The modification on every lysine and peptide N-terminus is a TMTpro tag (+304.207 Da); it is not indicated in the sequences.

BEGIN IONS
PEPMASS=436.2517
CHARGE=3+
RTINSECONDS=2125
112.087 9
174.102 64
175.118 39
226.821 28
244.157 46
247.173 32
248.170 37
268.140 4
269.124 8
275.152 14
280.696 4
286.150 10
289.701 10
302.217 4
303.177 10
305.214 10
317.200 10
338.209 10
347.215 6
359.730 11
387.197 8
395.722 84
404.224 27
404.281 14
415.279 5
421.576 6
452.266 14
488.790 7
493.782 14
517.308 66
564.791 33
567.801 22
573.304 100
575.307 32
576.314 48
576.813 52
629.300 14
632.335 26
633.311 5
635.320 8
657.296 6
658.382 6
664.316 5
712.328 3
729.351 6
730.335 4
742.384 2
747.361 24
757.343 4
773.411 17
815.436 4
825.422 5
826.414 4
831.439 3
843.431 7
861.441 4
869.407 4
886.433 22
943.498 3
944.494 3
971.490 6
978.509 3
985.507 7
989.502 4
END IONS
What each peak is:
  395.72 b4++
  517.31 y4
  175.12 y1
  404.22 y3
  632.34 y5
  747.36 y6
  886.43 y7-NH3
  773.41 b4-NH3
  404.28 b1
  452.27 b5++
  493.78 b6-H2O++
  286.15 y2-NH3
  303.18 y2
  338.21 b3++
  305.21 cleaved tag
  112.09 imm R-NH3
  387.20 y3-NH3
  729.35 y6-H2O
  658.38 b3-NH3
  280.70 b2++
  730.34 y6-NH3
Candidate: VRDDLTQR
Est. probability: 99%
Alternatives: none close
Mods: only the fixed ones | Molecular formula: C48[13C]7H96N16[15N]2O18 | Intensity explained: 38% | Bonds covered: 7 of 7 | Measured neutral mass: 1305.733 Da

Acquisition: Protein cleavage by trypsin. Data acquired on Orbitrap Fusion Lumos.